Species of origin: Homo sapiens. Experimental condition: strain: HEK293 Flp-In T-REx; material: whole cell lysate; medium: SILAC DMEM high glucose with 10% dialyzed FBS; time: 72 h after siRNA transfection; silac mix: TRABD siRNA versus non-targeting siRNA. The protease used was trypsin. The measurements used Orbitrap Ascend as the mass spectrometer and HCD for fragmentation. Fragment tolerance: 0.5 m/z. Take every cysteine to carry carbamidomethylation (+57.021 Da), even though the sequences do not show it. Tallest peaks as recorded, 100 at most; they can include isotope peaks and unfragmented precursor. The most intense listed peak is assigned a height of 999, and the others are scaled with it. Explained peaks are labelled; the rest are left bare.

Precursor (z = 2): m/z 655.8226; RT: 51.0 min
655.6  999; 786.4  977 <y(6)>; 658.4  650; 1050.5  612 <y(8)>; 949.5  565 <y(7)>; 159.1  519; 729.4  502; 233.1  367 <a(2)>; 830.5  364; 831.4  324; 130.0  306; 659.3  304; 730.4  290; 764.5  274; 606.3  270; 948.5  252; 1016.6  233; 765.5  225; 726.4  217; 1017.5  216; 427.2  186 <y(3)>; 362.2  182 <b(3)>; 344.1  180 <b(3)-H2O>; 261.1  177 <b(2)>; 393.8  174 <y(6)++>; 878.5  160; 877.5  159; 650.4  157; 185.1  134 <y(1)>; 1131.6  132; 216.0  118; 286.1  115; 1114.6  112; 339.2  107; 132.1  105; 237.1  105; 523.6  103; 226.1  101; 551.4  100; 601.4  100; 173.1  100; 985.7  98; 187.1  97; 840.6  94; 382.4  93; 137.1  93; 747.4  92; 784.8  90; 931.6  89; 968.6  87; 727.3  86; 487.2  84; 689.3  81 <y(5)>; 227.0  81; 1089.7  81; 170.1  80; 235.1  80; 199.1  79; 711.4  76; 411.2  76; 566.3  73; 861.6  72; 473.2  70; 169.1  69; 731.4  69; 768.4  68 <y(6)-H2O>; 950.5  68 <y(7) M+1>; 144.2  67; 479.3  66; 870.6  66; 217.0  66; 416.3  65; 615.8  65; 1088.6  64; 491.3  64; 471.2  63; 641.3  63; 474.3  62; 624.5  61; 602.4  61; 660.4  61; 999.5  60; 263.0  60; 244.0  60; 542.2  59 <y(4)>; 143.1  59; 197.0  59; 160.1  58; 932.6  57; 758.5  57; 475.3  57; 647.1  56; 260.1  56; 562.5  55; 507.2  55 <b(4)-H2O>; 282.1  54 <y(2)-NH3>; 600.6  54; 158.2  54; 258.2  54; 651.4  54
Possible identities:
#1 FITYPFDQNR[Label:13C(6)15N(4)], probability 0.99
Error: -1.8 ppm; Cleavages seen: 7 of 9; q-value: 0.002; Taxon: Homo sapiens; Residues whose order the peaks leave open: F1-I2, Q8-N9